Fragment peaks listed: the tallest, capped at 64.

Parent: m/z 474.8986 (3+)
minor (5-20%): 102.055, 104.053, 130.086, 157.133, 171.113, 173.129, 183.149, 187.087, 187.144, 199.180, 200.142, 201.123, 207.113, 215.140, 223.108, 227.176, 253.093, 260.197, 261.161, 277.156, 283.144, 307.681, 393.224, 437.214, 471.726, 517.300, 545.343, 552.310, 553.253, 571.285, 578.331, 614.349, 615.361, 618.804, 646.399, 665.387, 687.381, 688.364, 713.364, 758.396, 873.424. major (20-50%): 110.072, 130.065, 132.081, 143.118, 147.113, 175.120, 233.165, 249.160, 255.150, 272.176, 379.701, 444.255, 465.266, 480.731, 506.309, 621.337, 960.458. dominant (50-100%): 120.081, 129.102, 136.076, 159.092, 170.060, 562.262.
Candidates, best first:
- WLYSDHDIFAR	0.99
Mods: none
Theoretical neutral mass: 1421.6728 Da
Error: +0.8 ppm
Share of listed intensity explained: 51%
Bonds covered: 9 of 10
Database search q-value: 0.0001
Observed mass: 1421.674 Da
Fragment ions: 110.072: immonium H | 120.081: immonium F | 136.076: immonium Y | 159.092: immonium W | 175.120: y(1)+ | 233.165: int. IF-CO | 249.160: int. LY-CO | 253.093: int. DH | 261.161: int. IF | 272.176: a(2)+ | 277.156: int. LY | 379.701: y(6)++ | 393.224: y(3)+ | 437.214: y(7)++ | 471.726: y(8)-H2O++ | 480.731: y(8)++ | 506.309: y(4)+ | 553.253: y(9)-H2O++ | 562.262: y(9)++ | 618.804: y(10)++ | 621.337: y(5)+ | 758.396: y(6)+ | 873.424: y(7)+ | 960.458: y(8)+

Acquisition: Proteolysis was carried out with trypsin.